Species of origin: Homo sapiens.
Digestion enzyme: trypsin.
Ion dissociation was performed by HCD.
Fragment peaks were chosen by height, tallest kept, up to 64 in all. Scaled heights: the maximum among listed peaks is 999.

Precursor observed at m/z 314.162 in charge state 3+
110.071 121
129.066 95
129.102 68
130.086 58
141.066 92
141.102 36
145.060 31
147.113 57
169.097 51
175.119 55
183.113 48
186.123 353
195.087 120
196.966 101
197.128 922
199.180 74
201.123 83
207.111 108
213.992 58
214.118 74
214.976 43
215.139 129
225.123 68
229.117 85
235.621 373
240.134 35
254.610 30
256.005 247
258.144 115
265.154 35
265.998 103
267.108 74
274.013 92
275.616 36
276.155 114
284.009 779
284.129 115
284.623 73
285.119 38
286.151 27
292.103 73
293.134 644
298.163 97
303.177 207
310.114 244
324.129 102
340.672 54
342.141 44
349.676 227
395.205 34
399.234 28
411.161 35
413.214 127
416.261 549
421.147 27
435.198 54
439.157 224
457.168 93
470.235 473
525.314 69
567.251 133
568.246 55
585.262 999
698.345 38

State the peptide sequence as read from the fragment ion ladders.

Precursor: m/z 314.162; charge: 3+; neutral mass: 939.464 Da.

y series, reading in from the C-terminus, initial value water plus a proton (19.018):
y1 147.113: +128.095 = K
y2 276.155: +129.042 = E
y3 413.214: +137.059 = H
y4 470.235: +57.021 = G
y5 585.262: +115.027 = D
y6 698.345: +113.083 = L/I
From the last y ion to the whole peptide (MH+): 242.13 = a mass that would fit E + L/I, or K + N

Sequence with mass gaps: (242.13 Da)LDGHEK. Any L could be I.

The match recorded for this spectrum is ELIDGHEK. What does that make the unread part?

242.13: EL, 242.127 by calculation
The whole peptide comes to 939.466 Da, against 939.464 measured.

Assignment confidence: very strong
Peaks accounted for: 585.262 = y5, 293.134 = y5++, 470.235 = y4, 235.621 = y4++, 310.114 = internal DGH, 349.676 = y6++, 439.157 = internal DGHE, 567.251 = y5-H2O, 215.139 = a2, 413.214 = y3, 110.071 = imm(H), 195.087 = internal GH, 284.129 = y5-H2O++, 258.144 = y2-H2O, 276.155 = y2, 207.111 = y3++, 324.129 = internal GHE, 229.117 = internal ID, 201.123 = internal ID-CO, 267.108 = internal HE, 284.623 = y5-NH3++, 225.123 = b2-H2O, 129.102 = y1-H2O, 130.086 = y1-NH3, 147.113 = y1, 340.672 = y6-H2O++, 698.345 = y6, 395.205 = y3-H2O